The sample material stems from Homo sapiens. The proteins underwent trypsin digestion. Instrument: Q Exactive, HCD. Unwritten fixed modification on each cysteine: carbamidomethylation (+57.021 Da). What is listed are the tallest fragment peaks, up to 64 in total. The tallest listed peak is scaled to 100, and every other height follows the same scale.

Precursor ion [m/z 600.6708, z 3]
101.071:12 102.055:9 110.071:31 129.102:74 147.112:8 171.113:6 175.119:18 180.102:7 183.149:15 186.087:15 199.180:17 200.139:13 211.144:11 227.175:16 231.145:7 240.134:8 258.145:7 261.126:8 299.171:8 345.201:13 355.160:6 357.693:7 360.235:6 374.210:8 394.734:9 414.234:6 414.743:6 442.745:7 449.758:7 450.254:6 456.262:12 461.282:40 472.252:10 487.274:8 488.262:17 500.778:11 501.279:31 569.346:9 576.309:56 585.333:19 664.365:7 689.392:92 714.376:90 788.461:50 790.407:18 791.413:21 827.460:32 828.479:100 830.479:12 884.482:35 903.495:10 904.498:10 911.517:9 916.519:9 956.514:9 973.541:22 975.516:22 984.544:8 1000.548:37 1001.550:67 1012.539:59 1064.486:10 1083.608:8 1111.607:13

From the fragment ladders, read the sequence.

Neutral precursor mass: 1798.991 Da, from m/z 600.6708 at charge 3+.

Starting from water plus a proton (19.018), the y series reads from the C-terminus:
y1 175.119: +156.101 = R
y3 360.235: +185.116 = a gap consistent with G + K
y4 461.282: +101.047 = T
y5 576.309: +115.027 = D
y6 689.392: +113.083 = L/I
y7 788.461: +99.069 = V
y8 916.519: +128.058 = Q
y9 973.541: +57.022 = G
Last y -> MH+ (whole peptide): 826.46 = a stretch that the mass alone does not identify

b series (read from the N-terminus; start 1.007, a proton):
b? 472.252: +471.245 = a stretch that the mass alone does not identify
b? 585.333: +113.081 = L/I
b? 714.376: +129.043 = E
b? 827.460: +113.084 = L/I
b? 884.482: +57.022 = G
b? 1012.539: +128.057 = Q
b? 1111.607: +99.068 = V

Putting the steps together: (471.245 Da)LELGQVLDT(185.116 Da)R. This is not a full sequence. Any L could be I.

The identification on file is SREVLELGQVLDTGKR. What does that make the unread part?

471.245: SREV, 471.244 by calculation
185.116: GK, 185.116 by calculation
The peptide's calculated mass is 1798.990 Da.

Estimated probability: 99%
Annotated peaks: 175.119 (y1 +R); 360.235 (y3 +GK); 461.282 (y4 +T); 231.145 (y4 2+); 576.309 (y5 +D); 689.392 (y6 +L); 345.201 (y6 2+); 788.461 (y7 +V); 394.734 (y7 2+); 916.519 (y8 +Q); 973.541 (y9 +G); 487.274 (y9 2+); 472.252 (b4); 585.333 (b5 +L); 714.376 (b6 +E); 357.693 (b6 2+); 827.460 (b7 +L); 414.234 (b7 2+); 884.482 (b8 +G); 442.745 (b8 2+); 1012.539 (b9 +Q); 1111.607 (b10 +V); 449.758 (y8-H2O 2+); 450.254 (y8-NH3 2+); 956.514 (y9-NH3); 984.544 (a9); 1083.608 (a10); 171.113 (internal LG); 186.087 (internal GQ); 299.171 (internal LGQ); 101.071 (immonium Q); 102.055 (immonium E)